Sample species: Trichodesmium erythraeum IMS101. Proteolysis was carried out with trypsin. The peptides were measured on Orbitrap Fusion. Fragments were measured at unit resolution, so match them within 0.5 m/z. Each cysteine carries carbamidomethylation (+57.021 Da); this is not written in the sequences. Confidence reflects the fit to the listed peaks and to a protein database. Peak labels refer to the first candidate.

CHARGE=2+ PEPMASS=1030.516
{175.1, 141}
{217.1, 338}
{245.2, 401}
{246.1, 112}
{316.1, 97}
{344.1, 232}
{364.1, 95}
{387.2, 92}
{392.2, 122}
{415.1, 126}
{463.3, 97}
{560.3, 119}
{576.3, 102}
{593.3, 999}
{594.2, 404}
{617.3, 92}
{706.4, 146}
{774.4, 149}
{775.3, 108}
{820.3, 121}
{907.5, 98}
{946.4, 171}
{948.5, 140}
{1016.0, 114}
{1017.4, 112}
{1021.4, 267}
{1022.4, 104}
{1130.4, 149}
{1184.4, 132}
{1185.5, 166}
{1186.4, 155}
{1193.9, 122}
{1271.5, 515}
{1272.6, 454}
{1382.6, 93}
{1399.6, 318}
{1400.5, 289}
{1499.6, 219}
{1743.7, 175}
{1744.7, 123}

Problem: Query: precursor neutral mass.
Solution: (m/z − 1.00728) × 2 = 2059.017 Da.

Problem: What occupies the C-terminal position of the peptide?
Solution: Arginine, symbol R.

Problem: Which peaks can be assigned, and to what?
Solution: 175.1 is y1, 593.3 is y5, 706.4 is y6, 820.3 is y7, 907.5 is y8, 1184.4 is y10, 1271.5 is y11, 1399.6 is y12, 415.1 is b4, 576.3 is y5-NH3, 1382.6 is y12-NH3, 387.2 is a4, 594.2 is y5+i, 1272.6 is y11+i, 1400.5 is y12+i

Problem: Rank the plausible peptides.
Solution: AVFPFVQSYNSNIPTYGR, probability 99%

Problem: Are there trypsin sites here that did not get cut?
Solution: Missed cleavages: none.